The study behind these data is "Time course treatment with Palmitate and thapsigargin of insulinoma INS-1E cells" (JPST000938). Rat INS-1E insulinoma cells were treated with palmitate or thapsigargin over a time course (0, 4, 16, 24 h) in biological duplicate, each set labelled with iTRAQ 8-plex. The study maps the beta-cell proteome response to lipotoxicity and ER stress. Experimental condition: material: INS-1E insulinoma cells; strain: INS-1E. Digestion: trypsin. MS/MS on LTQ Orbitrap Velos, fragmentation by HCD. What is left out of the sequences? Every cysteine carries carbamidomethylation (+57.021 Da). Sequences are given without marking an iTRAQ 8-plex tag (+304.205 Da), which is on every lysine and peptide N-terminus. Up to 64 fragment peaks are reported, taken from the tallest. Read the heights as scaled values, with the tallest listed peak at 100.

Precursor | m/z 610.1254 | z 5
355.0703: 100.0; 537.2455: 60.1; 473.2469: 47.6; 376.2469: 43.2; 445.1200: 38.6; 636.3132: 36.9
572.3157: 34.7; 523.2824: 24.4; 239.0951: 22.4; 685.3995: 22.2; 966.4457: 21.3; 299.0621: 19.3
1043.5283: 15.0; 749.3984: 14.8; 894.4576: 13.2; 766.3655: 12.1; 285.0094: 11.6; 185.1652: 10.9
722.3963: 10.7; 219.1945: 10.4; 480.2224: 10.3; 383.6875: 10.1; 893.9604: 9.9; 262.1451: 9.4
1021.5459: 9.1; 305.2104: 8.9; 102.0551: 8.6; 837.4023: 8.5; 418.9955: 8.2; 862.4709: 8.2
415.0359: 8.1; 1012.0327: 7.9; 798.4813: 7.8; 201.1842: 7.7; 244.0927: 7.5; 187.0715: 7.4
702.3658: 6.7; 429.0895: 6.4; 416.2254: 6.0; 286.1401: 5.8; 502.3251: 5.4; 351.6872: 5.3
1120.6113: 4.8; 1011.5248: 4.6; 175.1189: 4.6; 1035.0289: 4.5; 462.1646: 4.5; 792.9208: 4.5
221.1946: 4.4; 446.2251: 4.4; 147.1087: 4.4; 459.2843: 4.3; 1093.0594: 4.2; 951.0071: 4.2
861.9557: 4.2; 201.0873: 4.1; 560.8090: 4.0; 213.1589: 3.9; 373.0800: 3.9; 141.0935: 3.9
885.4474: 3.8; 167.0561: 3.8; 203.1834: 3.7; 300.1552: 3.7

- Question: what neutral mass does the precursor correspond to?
  3045.591 Da, calculated as (m/z − 1.00728) × 5.

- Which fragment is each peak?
  175.1189 (y1), 480.2224 (y4), 537.2455 (y5), 636.3132 (y6), 749.3984 (y7), 862.4709 (y8), 376.2469 (b1), 523.2824 (b2), 766.3655 (b4), 837.4023 (b5), 966.4457 (b6), 792.9208 (b9(2+)), 893.9604 (b11(2+)), 1043.5283 (b14(2+)), 1093.0594 (b15(2+)), 416.2254 (y4-CH4SO), 473.2469 (y5-CH4SO), 572.3157 (y6-CH4SO), 685.3995 (y7-CH4SO), 798.4813 (y8-CH4SO), 459.2843 (b2-CH4SO), 702.3658 (b4-CH4SO), 885.4474 (b11-NH3(2+)), 1035.0289 (b14-NH3(2+)), 286.1401 (int. DIG), 300.1552 (int. AEV), 462.1646 (int. M(+15.99)QDA), 722.3963 (int. SKSD), 102.0551 (imm. E), 305.2104 (intact tag), 894.4576 (b11(2+)+i)

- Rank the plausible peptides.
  {"AM(+15.99)QDAEVSKSDIGEVILVGGM(+15.99)TR": 0.99}

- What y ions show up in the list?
  y1, y4, y5, y6, y7 and y8.

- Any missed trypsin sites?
  1; cleavage was missed after K9.

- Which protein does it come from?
  Stress-70 protein, mitochondrial (Hspa9, P48721, Rattus norvegicus), residues 369 to 391; the same sequence is also encoded elsewhere (other genes: 1).